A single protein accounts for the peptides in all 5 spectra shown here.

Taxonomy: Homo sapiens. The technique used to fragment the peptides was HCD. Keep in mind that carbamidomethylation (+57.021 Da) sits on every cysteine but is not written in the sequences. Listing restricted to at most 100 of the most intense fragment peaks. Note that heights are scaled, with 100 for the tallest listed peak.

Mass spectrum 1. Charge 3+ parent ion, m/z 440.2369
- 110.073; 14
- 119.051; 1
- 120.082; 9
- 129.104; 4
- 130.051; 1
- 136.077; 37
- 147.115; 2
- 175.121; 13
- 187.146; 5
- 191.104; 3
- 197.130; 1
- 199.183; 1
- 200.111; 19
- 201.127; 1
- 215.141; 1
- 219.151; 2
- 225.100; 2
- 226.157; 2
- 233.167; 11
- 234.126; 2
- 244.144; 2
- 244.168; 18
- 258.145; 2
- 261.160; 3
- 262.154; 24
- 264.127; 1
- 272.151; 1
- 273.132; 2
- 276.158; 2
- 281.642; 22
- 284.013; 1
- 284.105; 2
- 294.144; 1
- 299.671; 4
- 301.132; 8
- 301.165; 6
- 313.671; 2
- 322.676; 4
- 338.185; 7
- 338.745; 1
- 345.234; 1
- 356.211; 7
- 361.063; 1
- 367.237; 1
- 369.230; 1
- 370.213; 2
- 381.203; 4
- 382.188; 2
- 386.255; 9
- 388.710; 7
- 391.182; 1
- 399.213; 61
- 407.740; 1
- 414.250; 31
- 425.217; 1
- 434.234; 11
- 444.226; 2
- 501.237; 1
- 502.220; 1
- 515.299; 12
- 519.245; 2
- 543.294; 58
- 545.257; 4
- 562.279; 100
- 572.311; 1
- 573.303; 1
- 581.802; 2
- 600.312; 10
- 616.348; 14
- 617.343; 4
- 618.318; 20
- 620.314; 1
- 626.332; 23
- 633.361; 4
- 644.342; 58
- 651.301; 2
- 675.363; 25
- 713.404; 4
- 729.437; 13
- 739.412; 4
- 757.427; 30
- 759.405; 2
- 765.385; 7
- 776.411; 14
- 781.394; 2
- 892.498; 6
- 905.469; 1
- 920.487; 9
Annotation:
110.073 imm H
136.077 imm Y
175.121 y1+
187.146 int(TL-CO)
191.104 y3-H2O++
197.130 int(TL-H2O)
200.111 y3++
201.127 int(SL)
215.141 int(TL)
225.100 int(HS)
244.144 y2-H2O+
258.145 int(GSL)
262.154 y2+
272.151 b5++
273.132 y4-NH3++
281.642 y4++
301.132 int(YH)
301.165 b3+
313.671 b6-H2O++
322.676 b6++
338.185 y5++
370.213 b7-H2O++
381.203 y3-H2O+
382.188 y3-NH3+
386.255 a4+
388.710 y6++
399.213 y3+
414.250 b4+
434.234 precursor-H2O+++
444.226 y7-H2O++
515.299 a5+
543.294 b5+
545.257 y4-NH3+
562.279 y4+
581.802 y10++
616.348 a6+
626.332 b6-H2O+
644.342 b6+
675.363 y5+
729.437 a7+
739.412 b7-H2O+
757.427 b7+
776.411 y6+
892.498 a8+
920.487 b8+
Leading candidate: RGSLETLYHSR (0.99)

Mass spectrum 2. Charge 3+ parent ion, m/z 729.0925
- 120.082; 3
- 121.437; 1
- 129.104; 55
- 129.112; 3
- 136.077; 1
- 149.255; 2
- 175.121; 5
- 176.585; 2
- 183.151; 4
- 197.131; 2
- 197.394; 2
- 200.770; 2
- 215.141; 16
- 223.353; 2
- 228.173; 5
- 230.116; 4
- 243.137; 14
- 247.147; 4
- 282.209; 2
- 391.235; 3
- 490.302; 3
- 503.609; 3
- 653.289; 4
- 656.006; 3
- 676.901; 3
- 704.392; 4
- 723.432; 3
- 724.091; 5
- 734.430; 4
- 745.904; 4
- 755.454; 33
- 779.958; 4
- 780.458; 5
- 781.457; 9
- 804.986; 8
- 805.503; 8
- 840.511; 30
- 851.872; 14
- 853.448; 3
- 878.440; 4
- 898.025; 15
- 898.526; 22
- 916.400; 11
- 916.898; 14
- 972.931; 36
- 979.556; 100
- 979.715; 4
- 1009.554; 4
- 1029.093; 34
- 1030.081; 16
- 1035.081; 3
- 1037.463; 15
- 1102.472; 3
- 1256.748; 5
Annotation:
120.082 imm F
136.077 imm Y
175.121 y1+
197.131 int(VP)
228.173 b2+
247.147 int(VF)
391.235 b3+
676.901 b12++
734.430 y6+
755.454 y13++
804.986 y14++
840.511 y15++
898.025 y16++
898.526 y16++ isotope
979.556 y17++
1009.554 b9-NH3+
1029.093 y18++
1256.748 y11+
Leading candidate: KVYDAVPRPVVQVFIAVER (0.99)

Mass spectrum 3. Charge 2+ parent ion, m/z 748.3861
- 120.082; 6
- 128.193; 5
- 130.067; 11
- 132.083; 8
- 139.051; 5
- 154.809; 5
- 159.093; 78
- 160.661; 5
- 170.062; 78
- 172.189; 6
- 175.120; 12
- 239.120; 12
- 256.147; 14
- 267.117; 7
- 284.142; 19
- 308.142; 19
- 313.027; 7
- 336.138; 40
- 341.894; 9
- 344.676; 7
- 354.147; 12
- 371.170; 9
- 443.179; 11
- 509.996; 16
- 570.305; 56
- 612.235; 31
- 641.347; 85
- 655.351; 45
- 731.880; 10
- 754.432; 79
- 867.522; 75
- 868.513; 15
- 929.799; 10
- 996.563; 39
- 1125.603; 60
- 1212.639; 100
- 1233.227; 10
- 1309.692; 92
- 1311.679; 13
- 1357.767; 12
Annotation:
120.082 imm F
159.093 imm W
175.120 y1+
256.147 a2+
284.142 b2+
443.179 int(PSEE)
570.305 y4+
641.347 y5+
655.351 y11++
754.432 y6+
867.522 y7+
996.563 y8+
1125.603 y9+
1212.639 y10+
1309.692 y11+
Leading candidate: WPSEELLATFFR (0.99)

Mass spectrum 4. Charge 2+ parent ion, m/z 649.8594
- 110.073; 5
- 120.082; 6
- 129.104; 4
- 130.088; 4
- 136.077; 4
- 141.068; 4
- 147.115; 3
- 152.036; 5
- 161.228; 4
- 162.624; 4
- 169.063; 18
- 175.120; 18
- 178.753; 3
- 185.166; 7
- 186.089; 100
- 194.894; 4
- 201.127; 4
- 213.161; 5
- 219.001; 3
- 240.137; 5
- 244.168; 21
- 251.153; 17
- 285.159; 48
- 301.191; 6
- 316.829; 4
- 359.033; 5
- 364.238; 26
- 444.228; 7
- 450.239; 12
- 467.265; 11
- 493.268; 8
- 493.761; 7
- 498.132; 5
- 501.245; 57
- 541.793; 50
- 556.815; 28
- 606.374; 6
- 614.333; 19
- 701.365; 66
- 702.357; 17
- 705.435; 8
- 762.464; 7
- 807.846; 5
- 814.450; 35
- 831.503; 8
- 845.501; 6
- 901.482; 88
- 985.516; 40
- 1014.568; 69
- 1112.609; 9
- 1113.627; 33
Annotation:
169.063 b2-NH3+
175.120 y1+
185.166 int(VL-CO)
186.089 b2+
201.127 int(LS)
213.161 int(VL)
285.159 b3+
444.228 y4+
467.265 b5-H2O+
501.245 y5+
614.333 y6+
701.365 y7+
814.450 y8+
901.482 y9+
1014.568 y10+
Leading candidate: GQVLSISLGPGDR (0.99)

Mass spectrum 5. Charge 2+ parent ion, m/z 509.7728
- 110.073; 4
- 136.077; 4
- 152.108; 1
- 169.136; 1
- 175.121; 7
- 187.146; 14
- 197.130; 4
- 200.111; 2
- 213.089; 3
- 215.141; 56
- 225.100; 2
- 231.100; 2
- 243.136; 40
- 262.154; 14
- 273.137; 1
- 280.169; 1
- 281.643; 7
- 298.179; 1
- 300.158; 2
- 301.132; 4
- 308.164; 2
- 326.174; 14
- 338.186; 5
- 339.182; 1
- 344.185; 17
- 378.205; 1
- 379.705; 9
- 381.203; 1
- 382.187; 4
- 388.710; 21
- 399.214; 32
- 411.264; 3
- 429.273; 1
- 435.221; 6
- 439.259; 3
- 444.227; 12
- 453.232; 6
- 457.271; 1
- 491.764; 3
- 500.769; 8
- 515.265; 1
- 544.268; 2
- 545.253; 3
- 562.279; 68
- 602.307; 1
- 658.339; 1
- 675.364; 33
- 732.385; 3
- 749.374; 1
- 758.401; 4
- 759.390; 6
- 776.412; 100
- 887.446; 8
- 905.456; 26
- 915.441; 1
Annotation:
110.073 imm H
136.077 imm Y
175.121 y1+
213.089 int(ET-H2O)
215.141 a2+
225.100 int(HS)
231.100 int(ET)
243.136 b2+
262.154 y2+
273.137 int(YH-CO)
281.643 y4++
301.132 int(YH)
326.174 b3-H2O+
338.186 y5++
344.185 b3+
378.205 int(TLY)
379.705 y6-H2O++
381.203 y3-H2O+
382.187 y3-NH3+
388.710 y6++
399.214 y3+
429.273 a4+
439.259 b4-H2O+
444.227 y7-H2O++
453.232 y7++
457.271 b4+
500.769 precursor-H2O++
515.265 int(TLYH)
544.268 y4-H2O+
545.253 y4-NH3+
562.279 y4+
658.339 y5-NH3+
675.364 y5+
758.401 y6-H2O+
759.390 y6-NH3+
776.412 y6+
887.446 y7-H2O+
905.456 y7+
Leading candidate: LETLYHSR (0.99)

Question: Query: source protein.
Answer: SLAM family member 8 (SLAMF8, Q9P0V8).

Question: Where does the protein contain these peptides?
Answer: WPSEELLATFFR (54-65), RGSLETLYHSR (65-75), LETLYHSR (68-75), KVYDAVPRPVVQVFIAVER (120-138), GQVLSISLGPGDR (183-195).

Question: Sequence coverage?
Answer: Of the 285 residues in the protein, the peptides cover 54, or 19%.